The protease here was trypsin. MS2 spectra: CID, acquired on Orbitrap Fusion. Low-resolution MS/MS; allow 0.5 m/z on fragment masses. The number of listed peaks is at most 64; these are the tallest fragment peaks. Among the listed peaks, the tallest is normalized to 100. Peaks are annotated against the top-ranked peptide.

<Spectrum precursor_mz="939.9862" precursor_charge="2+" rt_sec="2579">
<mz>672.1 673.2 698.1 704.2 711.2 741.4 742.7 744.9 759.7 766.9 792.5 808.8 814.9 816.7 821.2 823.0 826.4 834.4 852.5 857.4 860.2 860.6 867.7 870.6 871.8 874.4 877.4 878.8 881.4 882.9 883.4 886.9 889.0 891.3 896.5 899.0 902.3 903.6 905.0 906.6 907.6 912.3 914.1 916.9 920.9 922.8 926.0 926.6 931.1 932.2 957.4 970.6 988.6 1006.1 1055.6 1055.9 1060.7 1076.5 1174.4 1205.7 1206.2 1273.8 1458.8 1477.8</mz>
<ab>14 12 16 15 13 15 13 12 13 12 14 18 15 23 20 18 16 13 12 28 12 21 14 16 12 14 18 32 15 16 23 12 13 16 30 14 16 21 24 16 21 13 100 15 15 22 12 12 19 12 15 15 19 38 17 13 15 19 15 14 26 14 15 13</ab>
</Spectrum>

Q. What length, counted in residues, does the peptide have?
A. Length: 17 residues.

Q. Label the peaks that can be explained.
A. 860.6 y7, 988.6 y8 +K, 1273.8 y11 +TAL, 823.0 y15++, 896.5 y16++ +F, 874.4 b9-NH3, 1458.8 y13 or b14-H2O, 931.1 p-H2O++

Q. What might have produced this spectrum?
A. SFADNATALKTQLDQQK
Probability: 99%

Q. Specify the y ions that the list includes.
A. y7, y8, y11, y15 and y16.